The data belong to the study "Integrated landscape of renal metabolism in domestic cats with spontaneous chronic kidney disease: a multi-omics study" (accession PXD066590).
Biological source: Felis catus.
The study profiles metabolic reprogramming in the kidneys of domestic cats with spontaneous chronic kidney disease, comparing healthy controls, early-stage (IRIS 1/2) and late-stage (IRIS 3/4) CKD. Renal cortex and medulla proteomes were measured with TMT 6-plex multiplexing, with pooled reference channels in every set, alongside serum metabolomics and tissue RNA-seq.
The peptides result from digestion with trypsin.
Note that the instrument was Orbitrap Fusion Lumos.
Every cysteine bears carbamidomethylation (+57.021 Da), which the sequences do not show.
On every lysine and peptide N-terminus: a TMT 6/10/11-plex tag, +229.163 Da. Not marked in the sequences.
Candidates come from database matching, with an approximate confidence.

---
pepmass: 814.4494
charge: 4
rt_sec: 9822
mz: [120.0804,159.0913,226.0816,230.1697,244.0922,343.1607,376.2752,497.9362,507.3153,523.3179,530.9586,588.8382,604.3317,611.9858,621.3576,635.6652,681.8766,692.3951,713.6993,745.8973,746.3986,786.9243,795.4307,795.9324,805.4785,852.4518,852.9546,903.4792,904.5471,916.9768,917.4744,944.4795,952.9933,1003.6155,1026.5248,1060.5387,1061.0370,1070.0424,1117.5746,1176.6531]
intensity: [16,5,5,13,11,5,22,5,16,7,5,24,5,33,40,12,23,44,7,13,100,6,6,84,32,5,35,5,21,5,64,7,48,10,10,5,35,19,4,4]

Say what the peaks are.
120.08 = immonium F, 159.09 = immonium W, 226.08 = int NE-H2O, 230.17 = cleaved tag, 244.09 = int NE, 343.16 = int EVN, 376.28 = y1, 507.32 = y2, 523.32 = b5++, 588.84 = b6++, 604.33 = y3-NH3, 621.36 = y3, 681.88 = b7++, 692.40 = y4, 746.40 = b8++, 786.92 = b9-H2O++, 795.93 = b9++, 805.48 = y5, 852.95 = b10++, 904.55 = y6, 917.47 = b11++, 944.48 = b12-NH3++, 952.99 = b12++, 1003.62 = y7, 1026.52 = b13++, 1061.04 = b14-H2O++, 1070.04 = b14++, 1117.57 = b15-H2O++

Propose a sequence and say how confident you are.
KEDITMWEVNEAFSLVVLANMK 0.99

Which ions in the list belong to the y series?
y1, y2, y3, y4, y5, y6 and y7.

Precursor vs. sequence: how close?
The mass error is -0.4 ppm, as the calculated m/z is 814.4498.